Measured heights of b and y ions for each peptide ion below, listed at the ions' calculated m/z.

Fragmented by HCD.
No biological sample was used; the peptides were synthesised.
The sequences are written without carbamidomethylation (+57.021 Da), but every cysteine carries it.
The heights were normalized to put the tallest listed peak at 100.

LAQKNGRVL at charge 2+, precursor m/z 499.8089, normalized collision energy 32
132.102 11 (y1)
185.128 26 (b2)
313.187 9 (b3)
343.719 15 (y6(2+))
384.727 14 (b7(2+))
387.271 2 (y3)
407.748 21 (y7(2+))
441.282 2 (b4)
443.267 74 (y8(2+))
444.293 21 (y4)
555.325 4 (b5)
558.336 100 (y5)
686.431 96 (y6)
814.489 49 (y7)
885.526 17 (y8)

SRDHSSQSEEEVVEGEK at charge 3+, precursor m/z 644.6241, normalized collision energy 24
147.113 11 (y1)
248.617 7 (b4(2+))
292.133 11 (b5(2+))
333.177 28 (y3)
335.649 16 (b6(2+))
359.167 5 (b3)
399.678 67 (b7(2+))
443.194 44 (b8(2+))
459.724 4 (y8(2+))
462.219 23 (y4)
496.226 21 (b4)
507.715 95 (b9(2+))
561.288 38 (y5)
572.237 82 (b10(2+))
583.258 14 (b5)
631.791 14 (y11(2+))
636.758 100 (b11(2+))
660.356 39 (y6)
670.290 19 (b6)
675.307 5 (y12(2+))
686.292 53 (b12(2+))
718.823 5 (y13(2+))
735.826 13 (b13(2+))
789.399 45 (y7)
798.349 13 (b7)
800.348 18 (b14(2+))
828.858 6 (b15(2+))
885.381 6 (b8)
893.380 13 (b16(2+))
918.441 55 (y8)
1014.424 6 (b9)
1047.484 28 (y9)
1134.516 46 (y10)
1262.575 5 (y11)

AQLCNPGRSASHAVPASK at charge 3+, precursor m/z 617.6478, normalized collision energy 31
147.113 9 (y1)
200.103 79 (b2)
234.145 13 (y2)
305.182 3 (y3)
313.187 12 (b3)
355.203 10 (y7(2+))
398.719 3 (y8(2+))
402.235 91 (y4)
473.218 2 (b4)
492.738 2 (b9(2+))
501.303 9 (y5)
572.340 12 (y6)
584.315 3 (y12(2+))
632.841 34 (y13(2+))
640.302 10 (b12(2+))
675.820 16 (b13(2+))
689.863 25 (y14(2+))
709.399 3 (y7)
725.354 16 (b14(2+))
769.878 57 (y15(2+))
796.431 5 (y8)
809.399 5 (b16(2+))
826.420 100 (y16(2+))
1055.505 4 (b10)
1142.537 6 (b11)